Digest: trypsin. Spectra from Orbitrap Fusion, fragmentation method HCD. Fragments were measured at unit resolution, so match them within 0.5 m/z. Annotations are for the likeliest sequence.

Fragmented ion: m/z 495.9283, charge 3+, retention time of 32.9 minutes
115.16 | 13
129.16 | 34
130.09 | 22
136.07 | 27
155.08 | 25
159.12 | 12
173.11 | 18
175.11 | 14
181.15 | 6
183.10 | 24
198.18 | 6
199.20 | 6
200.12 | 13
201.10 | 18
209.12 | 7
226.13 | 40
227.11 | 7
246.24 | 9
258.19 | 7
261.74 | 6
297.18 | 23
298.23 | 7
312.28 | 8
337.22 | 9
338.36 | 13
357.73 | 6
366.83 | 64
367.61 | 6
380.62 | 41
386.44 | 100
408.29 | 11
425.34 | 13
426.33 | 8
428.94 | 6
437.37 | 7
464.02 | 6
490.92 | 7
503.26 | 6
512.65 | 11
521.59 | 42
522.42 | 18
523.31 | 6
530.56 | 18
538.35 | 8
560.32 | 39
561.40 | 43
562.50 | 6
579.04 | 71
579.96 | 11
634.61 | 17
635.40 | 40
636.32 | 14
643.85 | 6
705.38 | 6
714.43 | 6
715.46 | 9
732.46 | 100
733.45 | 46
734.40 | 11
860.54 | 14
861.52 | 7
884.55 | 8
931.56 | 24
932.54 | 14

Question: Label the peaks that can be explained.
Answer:
y(1): 175.11
y(2): 338.36
y(3): 437.37
y(4): 538.35
y(5): 635.40
y(6): 732.46
y(6)^2+: 366.83
y(7): 860.54
y(8): 931.56
y(9)^2+: 530.56
y(10)^2+: 579.04
y(10)^3+: 386.44
b(2): 201.10
y(6)-H2O: 714.43
y(6)-H2O^2+: 357.73
y(11)-H2O^2+: 634.61
b(2)-H2O: 183.10
a(2): 173.11
Y immonium: 136.07
y(5) M+1: 636.32
y(6) M+1: 733.45
y(7) M+1: 861.52
y(8) M+1: 932.54

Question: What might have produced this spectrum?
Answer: EAEPQAKPPTVYR - 0.99

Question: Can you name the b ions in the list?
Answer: b2.